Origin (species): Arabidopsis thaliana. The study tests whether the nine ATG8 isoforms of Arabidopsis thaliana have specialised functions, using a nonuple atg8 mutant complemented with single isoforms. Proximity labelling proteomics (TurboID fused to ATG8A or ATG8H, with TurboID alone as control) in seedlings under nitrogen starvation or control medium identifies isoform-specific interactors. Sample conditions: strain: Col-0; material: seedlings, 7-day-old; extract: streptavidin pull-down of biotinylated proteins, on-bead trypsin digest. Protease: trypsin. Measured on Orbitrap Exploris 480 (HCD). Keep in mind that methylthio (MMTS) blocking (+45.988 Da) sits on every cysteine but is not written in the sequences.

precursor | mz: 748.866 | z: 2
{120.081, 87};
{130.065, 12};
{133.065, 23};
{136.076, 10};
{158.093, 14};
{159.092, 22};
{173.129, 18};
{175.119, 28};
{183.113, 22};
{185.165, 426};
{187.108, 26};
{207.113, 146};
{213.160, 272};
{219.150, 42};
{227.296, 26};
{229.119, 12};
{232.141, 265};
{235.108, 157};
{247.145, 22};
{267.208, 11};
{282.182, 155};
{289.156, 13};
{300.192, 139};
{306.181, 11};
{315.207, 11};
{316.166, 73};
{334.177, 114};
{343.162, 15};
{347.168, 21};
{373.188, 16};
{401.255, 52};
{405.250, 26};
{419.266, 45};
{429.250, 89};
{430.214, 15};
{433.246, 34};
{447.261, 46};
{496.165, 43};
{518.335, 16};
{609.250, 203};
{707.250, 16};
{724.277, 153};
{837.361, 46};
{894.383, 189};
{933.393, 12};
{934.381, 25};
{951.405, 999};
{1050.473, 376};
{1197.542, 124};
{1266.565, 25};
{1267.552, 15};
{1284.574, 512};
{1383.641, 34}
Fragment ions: y1 (175.119) | y2 (232.141) | y3 (347.168) | y4 (496.165) | y5 (609.250) | y6 (724.277) | y7 (837.361) | y8 (894.383) | y9 (951.405) | y10 (1050.473) | y11 (1197.542) | y12 (1284.574) | y13 (1383.641) | b2 (213.160) | b3 (300.192) | b4 (447.261) | y1-NH3 (158.093) | y6-NH3 (707.250) | y9-H2O (933.393) | y9-NH3 (934.381) | y12-H2O (1266.565) | y12-NH3 (1267.552) | b3-H2O (282.182) | b4-H2O (429.250) | a2 (185.165) | a4 (419.266) | VS internal (187.108) | SF-CO internal (207.113) | FV-CO internal (219.150) | ID internal (229.119) | SF internal (235.108) | FV internal (247.145) | VSF-H2O internal (316.166) | VSF internal (334.177) | GGID internal (343.162) | VSFV internal (433.246) | imm(F) (120.081)
Top hit: IVSFVGGIDLCDGR
Est. probability: 50%
Next best: IVSFVGGLDLCDGR [50%]
The I/L forms fit the peaks equally well.
Precursor neutral mass: 1495.717 Da